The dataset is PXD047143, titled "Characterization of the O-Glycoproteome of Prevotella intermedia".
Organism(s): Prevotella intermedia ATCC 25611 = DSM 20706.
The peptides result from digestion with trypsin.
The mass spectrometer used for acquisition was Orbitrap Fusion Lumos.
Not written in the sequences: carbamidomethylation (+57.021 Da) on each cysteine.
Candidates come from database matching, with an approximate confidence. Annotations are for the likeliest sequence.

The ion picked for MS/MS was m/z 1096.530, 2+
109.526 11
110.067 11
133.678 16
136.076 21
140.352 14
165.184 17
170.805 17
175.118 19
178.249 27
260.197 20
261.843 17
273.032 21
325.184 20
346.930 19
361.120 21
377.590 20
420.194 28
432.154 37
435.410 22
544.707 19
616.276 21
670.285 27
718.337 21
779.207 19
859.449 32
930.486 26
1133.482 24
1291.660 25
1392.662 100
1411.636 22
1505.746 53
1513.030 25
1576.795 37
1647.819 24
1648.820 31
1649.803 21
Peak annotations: 260.197 -> y2 +LK; 859.449 -> y7; 930.486 -> y8 +A; 1392.662 -> y12; 1505.746 -> y13 +I; 1576.795 -> y14 +A; 1647.819 -> y15 +A; 432.154 -> b4; 616.276 -> b6 +IA; 670.285 -> b7-NH3; 361.120 -> int(MND); 1648.820 -> y15+i
Proposed peptides:
#1 AMNDIAAIGEEFAQNDIELK, 90%
PTMs: none | Matched intensity: 47% | Backbone bonds with an ion: 8 of 19 | Precursor neutral mass: 2191.045 Da | Order not fixed by the main ion series: A1-D4, G9-F12, Q14-E18, L19-K20